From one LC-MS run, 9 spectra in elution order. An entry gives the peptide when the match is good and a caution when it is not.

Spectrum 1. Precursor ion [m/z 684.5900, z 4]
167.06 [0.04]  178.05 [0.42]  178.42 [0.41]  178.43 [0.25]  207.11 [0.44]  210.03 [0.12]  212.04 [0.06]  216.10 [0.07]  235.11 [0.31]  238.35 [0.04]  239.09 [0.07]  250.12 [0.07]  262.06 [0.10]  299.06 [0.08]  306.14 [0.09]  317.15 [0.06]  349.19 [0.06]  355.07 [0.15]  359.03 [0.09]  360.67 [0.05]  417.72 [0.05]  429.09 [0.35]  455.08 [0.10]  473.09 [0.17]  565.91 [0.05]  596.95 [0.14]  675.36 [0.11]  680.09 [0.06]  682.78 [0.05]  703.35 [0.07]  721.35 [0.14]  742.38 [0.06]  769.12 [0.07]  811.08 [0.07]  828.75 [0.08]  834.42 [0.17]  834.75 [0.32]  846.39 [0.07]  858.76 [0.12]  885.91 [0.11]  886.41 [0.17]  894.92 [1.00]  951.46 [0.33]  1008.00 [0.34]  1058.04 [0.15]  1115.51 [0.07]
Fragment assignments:
m/z 250.12: y2 +CK
m/z 349.19: y3 +V
m/z 1115.51: y10
m/z 846.39: y15^2
m/z 894.92: y16^2 +P
m/z 596.95: y16^3
m/z 951.46: y17^2 +L
m/z 1008.00: y18^2 +L
m/z 235.11: b2 +YA
m/z 306.14: b3 +A
m/z 721.35: b7
m/z 885.91: y16-H2O^2
m/z 886.41: y16-NH3^2
m/z 703.35: b7-H2O
m/z 207.11: a2
m/z 680.09: p-H2O^4
m/z 216.10: int(SQ)
m/z 317.15: int(TSQ)
Best hit: YAATSQVLLPSKDVM[+15.9949]QGTDEHVVCK
Confidence: fairly high
Elemental formula: C117H191N31O40S2 | Precursor error: +0.1 ppm | Protein: Immunoglobulin heavy constant mu (IGHM, P01871)

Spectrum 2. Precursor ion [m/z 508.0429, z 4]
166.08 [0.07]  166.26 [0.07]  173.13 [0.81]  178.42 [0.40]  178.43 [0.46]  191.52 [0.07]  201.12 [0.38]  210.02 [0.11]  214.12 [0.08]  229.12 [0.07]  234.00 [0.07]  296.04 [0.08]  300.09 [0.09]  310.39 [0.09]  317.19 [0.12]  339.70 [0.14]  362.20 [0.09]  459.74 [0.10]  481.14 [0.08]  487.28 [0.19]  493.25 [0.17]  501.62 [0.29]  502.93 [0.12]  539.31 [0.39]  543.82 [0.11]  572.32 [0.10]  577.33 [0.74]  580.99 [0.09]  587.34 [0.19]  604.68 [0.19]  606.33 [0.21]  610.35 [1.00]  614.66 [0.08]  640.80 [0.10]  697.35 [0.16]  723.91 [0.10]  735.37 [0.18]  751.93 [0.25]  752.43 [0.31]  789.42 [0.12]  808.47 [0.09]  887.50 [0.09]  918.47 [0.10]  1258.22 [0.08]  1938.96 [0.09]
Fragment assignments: none
Best hit: no peptide assigned

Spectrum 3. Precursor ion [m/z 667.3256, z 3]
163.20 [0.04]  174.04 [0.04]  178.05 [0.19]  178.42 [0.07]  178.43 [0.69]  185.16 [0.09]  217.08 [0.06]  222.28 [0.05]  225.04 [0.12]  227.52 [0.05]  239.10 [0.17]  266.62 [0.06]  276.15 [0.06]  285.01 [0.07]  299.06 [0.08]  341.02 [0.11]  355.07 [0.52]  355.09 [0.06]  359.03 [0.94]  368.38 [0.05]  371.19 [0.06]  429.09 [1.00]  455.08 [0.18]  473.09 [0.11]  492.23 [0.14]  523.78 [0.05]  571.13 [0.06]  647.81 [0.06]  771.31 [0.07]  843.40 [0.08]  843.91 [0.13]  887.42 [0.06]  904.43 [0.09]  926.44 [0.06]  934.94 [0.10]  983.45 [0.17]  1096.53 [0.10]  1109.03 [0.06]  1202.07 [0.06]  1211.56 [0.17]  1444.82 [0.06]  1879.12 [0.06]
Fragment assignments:
m/z 904.43: y8
m/z 983.45: b8
m/z 492.23: b8^2
m/z 1096.53: b9 +L
m/z 1211.56: b10 +D
m/z 934.94: b16^2
m/z 887.42: y8-NH3
m/z 647.81: b11-H2O^2
m/z 926.44: b16-NH3^2
m/z 185.16: a2
Best hit: VIEHIM[+15.9949]EDLDTNADKQL
Confidence: medium

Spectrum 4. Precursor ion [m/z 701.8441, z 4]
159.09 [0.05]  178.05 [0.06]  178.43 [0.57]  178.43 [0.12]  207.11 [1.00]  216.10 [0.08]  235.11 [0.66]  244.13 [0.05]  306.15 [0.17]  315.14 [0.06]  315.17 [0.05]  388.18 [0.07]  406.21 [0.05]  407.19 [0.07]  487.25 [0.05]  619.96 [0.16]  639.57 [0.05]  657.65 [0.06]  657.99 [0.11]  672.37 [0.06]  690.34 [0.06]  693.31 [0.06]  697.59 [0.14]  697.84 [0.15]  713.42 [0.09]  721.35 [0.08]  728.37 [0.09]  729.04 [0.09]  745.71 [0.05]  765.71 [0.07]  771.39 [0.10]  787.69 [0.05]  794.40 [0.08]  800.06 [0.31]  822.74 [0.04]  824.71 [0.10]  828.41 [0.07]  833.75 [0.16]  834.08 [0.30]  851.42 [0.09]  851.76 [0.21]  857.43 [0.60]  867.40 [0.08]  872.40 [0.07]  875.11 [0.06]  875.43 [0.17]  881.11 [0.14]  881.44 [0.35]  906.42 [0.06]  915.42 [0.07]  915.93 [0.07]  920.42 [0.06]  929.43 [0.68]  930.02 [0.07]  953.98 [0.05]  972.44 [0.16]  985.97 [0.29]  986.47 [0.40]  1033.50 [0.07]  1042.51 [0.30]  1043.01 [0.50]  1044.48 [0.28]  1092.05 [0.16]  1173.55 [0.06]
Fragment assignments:
m/z 406.21: y3 +VC[+57.0215]K
m/z 771.39: y6 +EHV
m/z 1044.48: y9 +GTD
m/z 929.43: y16^2
m/z 619.96: y16^3
m/z 985.97: y17^2 +L
m/z 657.65: y17^3
m/z 1042.51: y18^2 +L
m/z 1092.05: y19^2 +V
m/z 728.37: y19^3
m/z 800.06: y21^3 +SQ
m/z 833.75: y22^3 +T
m/z 857.43: y23^3 +A
m/z 881.11: y24^3 +A
m/z 235.11: b2 +YA
m/z 306.15: b3 +A
m/z 407.19: b4 +T
m/z 721.35: b7 +SQV
m/z 872.40: y15-NH3^2
m/z 920.42: y16-H2O^2
m/z 1033.50: y18-H2O^2
m/z 207.11: a2
m/z 697.59: p-NH3^4
m/z 216.10: int(SQ)
m/z 244.13: int(S[+27.9949]K)
m/z 315.17: int(SQV)
m/z 388.18: int(ATSQ)
m/z 657.99: y17^3 iso1
m/z 697.84: p-NH3^4 iso1
m/z 834.08: y22^3 iso1
m/z 881.44: y24^3 iso1
m/z 986.47: y17^2 iso1
m/z 1043.01: y18^2 iso1
Best hit: YAATSQVLLPS[+27.9949]KDVMQGTDEHVVC[+57.0215]K
Confidence: very low
Not ruled out: YAATSQVLLPSK[+27.9949]DVMQGTDEHVVC[+57.0215]K (very low)

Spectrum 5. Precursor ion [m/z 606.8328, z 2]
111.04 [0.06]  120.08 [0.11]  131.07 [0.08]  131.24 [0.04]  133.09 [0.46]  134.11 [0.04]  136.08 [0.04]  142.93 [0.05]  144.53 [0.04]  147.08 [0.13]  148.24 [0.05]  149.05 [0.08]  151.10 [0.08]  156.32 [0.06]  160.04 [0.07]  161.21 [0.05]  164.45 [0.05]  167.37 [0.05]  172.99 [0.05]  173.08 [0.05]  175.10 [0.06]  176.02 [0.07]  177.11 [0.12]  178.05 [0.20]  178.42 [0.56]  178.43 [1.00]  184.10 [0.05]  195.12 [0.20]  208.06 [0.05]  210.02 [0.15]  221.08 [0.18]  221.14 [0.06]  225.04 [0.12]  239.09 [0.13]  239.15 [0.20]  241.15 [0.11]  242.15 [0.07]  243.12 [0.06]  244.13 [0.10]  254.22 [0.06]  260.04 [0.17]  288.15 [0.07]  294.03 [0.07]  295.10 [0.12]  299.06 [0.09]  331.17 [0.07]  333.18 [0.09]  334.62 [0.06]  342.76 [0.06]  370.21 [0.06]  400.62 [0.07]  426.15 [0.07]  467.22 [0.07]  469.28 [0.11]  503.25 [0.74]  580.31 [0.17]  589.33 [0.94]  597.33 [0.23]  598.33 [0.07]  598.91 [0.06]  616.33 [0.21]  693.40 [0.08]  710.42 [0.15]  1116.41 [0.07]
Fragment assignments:
m/z 147.08: y2 +GA
m/z 503.25: y6
m/z 616.33: y7 +I
m/z 242.15: b3 +GAL
m/z 370.21: b4 +Q
m/z 597.33: b6 +NI
m/z 710.42: b7 +I
m/z 467.22: b5-NH3
m/z 580.31: b6-NH3
m/z 693.40: b7-NH3
m/z 469.28: int(LQNI)
Best hit: GALQNIIPASTGA
Confidence: fairly high
Elemental formula: C52H89N15O18 | Precursor error: +0.0 ppm | Protein: Glyceraldehyde-3-phosphate dehydrogenase (GAPDH, P04406)

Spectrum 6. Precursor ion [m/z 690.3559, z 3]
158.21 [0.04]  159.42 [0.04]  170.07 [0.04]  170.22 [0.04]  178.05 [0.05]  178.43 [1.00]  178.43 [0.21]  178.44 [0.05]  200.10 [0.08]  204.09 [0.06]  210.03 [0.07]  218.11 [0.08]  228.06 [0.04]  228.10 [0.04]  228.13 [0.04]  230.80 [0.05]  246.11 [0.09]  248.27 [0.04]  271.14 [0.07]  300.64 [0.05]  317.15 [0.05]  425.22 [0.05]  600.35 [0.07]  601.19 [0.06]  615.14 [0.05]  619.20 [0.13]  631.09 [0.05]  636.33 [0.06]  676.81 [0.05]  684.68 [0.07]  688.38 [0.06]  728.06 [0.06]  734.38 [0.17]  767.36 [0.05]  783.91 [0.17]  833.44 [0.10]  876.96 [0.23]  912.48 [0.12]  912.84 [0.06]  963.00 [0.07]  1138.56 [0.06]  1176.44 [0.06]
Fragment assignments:
m/z 600.35: y5
m/z 1138.56: y9
m/z 734.38: y12^2 +CLL
m/z 783.91: y13^2 +V
m/z 833.44: y14^2 +V
m/z 876.96: y15^2 +S
m/z 912.48: y16^2 +A
m/z 963.00: y17^2 +T
m/z 246.11: b3 +SGT
m/z 317.15: b4 +A
m/z 228.10: b3-H2O
m/z 218.11: a3
m/z 684.68: p-NH3^3
Best hit: SGTASVVCLLNNFYPREAK
Confidence: fairly high
Elemental formula: C91H145N25O28S | Precursor error: +2.3 ppm

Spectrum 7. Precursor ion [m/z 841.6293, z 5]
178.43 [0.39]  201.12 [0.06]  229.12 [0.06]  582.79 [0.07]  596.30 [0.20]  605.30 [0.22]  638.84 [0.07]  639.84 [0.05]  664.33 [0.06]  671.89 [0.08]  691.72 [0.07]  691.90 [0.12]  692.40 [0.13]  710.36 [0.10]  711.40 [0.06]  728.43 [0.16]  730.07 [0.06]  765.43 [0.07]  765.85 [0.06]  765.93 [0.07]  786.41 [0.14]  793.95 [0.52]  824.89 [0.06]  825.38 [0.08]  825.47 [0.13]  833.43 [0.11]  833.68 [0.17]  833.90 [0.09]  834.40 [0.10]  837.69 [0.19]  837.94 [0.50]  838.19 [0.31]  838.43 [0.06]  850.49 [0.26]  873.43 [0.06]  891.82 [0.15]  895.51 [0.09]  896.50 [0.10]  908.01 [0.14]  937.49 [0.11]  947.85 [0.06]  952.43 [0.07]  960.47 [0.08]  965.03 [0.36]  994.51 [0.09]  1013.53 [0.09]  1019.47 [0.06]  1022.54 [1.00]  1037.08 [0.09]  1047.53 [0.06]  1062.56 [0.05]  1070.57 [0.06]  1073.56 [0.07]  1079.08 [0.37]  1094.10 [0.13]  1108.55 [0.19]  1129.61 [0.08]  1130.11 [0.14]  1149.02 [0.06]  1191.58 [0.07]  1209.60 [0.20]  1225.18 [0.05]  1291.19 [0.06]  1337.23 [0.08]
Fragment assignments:
m/z 691.90: y12^2
m/z 765.43: y13^2 +F
m/z 895.51: y15^2 +FL
m/z 1037.08: y18^2 +PSV
m/z 691.72: y18^3
m/z 1094.10: y20^2 +GG
m/z 1337.23: y24^2
m/z 891.82: y24^3
m/z 947.85: y26^3 +PA
m/z 1062.56: y29^3 +PSC[+57.0215]
m/z 229.12: b2 +VE
m/z 664.33: b6
m/z 765.85: b14^2
m/z 952.43: b17^2 +PEF
m/z 1149.02: b22-H2O^2
m/z 201.12: a2
m/z 692.40: y12^2 iso1
m/z 765.93: y13^2 iso1
Best hit: VESKYGPPC[+57.0215]PSC[+57.0215]PAPEFLGGPSVFLFPPKPKDTLMISR with an M+1 precursor
Confidence: fairly high
Elemental formula: C193H296N46O53S3 | Protein: Immunoglobulin heavy constant gamma 4 (IGHG4, P01861)

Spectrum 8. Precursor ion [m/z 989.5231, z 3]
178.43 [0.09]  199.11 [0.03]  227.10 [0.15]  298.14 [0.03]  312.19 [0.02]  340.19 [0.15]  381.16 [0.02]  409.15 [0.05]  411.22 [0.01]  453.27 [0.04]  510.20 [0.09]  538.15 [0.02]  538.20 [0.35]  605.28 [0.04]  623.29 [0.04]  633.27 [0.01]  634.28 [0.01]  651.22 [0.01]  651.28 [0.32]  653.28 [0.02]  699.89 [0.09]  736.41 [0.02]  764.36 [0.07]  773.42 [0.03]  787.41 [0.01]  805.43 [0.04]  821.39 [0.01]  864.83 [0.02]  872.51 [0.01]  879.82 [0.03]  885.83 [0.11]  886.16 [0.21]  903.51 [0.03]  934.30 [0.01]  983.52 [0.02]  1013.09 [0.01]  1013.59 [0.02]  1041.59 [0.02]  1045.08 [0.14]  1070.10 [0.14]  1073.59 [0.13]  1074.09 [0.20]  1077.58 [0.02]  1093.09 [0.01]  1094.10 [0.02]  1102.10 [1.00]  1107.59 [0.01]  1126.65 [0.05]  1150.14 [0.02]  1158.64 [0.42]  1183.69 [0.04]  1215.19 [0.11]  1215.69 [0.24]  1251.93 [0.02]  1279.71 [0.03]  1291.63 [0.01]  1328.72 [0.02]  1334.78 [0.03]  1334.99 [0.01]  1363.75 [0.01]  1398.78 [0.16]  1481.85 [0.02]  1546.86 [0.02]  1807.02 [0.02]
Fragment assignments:
m/z 736.41: y6
m/z 1398.78: y12
m/z 699.89: y12^2
m/z 773.42: y13^2 +F
m/z 903.51: y15^2 +FL
m/z 1045.08: y18^2 +PSV
m/z 1073.59: y19^2 +G
m/z 1102.10: y20^2 +G
m/z 1158.64: y21^2 +L
m/z 1215.19: y22^2 +L
m/z 1279.71: y23^2 +E
m/z 885.83: y24^3 +P
m/z 1363.75: y25^2 +A
m/z 409.15: b4
m/z 538.20: b5 +E
m/z 651.28: b6 +L
m/z 764.36: b7 +L
m/z 821.39: b8 +G
m/z 1334.78: y12-CH4SO
m/z 1481.85: y13-CH4SO
m/z 1013.09: y18-CH4SO^2
m/z 1041.59: y19-CH4SO^2
m/z 1070.10: y20-CH4SO^2
m/z 1093.09: y20-H2O^2
m/z 1126.65: y21-CH4SO^2
m/z 1150.14: y21-NH3^2
m/z 633.27: b6-H2O
m/z 381.16: a4
m/z 510.20: a5
m/z 623.29: a6
m/z 983.52: p-H2O^3
m/z 199.11: int(PE-CO)
m/z 227.10: int(PE)
m/z 298.14: int(APE)
m/z 340.19: int(PEL)
m/z 411.22: int(APEL)
m/z 453.27: int(PELL)
m/z 886.16: y24^3 iso1
m/z 1013.59: y18-CH4SO^2 iso1
m/z 1074.09: y19^2 iso1
m/z 1215.69: y22^2 iso1
Best hit: C[+39.9949]PAPELLGGPSVFLFPPKPKDTLM[+15.9949]ISR
Confidence: low

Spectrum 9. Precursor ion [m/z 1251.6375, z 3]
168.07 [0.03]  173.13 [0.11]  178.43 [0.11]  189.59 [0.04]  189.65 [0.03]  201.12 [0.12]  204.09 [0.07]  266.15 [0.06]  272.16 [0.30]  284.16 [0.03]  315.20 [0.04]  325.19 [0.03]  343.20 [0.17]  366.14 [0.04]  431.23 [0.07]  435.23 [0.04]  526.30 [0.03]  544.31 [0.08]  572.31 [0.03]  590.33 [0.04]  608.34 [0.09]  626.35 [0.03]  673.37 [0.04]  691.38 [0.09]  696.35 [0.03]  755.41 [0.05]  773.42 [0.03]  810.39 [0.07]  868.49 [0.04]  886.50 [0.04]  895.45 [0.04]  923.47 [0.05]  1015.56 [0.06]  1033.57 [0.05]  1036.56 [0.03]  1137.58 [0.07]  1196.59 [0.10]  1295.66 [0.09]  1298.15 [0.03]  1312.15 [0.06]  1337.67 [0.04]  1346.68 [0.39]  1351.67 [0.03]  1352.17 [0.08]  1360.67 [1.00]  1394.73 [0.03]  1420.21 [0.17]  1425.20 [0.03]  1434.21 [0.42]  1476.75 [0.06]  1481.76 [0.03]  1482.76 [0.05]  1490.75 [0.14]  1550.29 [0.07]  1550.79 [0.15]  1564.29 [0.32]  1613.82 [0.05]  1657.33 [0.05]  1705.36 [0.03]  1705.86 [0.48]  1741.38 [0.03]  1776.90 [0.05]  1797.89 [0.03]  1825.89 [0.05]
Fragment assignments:
m/z 435.23: y3 +YPR
m/z 696.35: y5 +NF
m/z 810.39: y6 +N
m/z 923.47: y7 +L
m/z 1036.56: y8 +L
m/z 1196.59: y9 +C[+57.0215]
m/z 1295.66: y10 +V
m/z 1394.73: y11 +V
m/z 1481.76: y12 +S
m/z 1825.89: y16
m/z 1312.15: y23^2
m/z 1360.67: y24^2 +P
m/z 1434.21: y25^2 +F
m/z 1490.75: y26^2 +I
m/z 1564.29: y27^2 +F
m/z 1613.82: y28^2 +V
m/z 1657.33: y29^2 +S
m/z 1705.86: y30^2 +P
m/z 1776.90: y32^2 +AA
m/z 201.12: b2 +TV
m/z 272.16: b3 +A
m/z 343.20: b4 +A
m/z 626.35: b7 +PSV
m/z 773.42: b8 +F
m/z 886.50: b9 +I
m/z 1033.57: b10 +F
m/z 1741.38: b32^2
m/z 1351.67: y24-H2O^2
m/z 1352.17: y24-NH3^2
m/z 1425.20: y25-H2O^2
m/z 325.19: b4-H2O
m/z 608.34: b7-H2O
m/z 755.41: b8-H2O
m/z 868.49: b9-H2O
m/z 1015.56: b10-H2O
m/z 173.13: a2
m/z 315.20: a4
m/z 266.15: int(PSV-H2O)
m/z 284.16: int(PSV)
m/z 431.23: int(PSVF)
m/z 544.31: int(PSVFI)
m/z 691.38: int(PSVFIF)
m/z 1482.76: y12 iso1
Best hit: TVAAPSVFIFPPSDEQLKS[+27.9949]GTASVVC[+57.0215]LLNNFYPR
Confidence: low
Not ruled out: TVAAPSVFIFPPSDEQLKSGT[+27.9949]ASVVC[+57.0215]LLNNFYPR (very low); TVAAPSVFIFPPS[+27.9949]DEQLKSGTASVVC[+57.0215]LLNNFYPR (very low)

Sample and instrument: This one is from Homo sapiens. Conditions of this sample: material: synovial fluid, immunoprecipitated; clinical group: rheumatoid arthritis. Digest: trypsin. Precursors were fragmented using HCD; instrument: Orbitrap Fusion Lumos.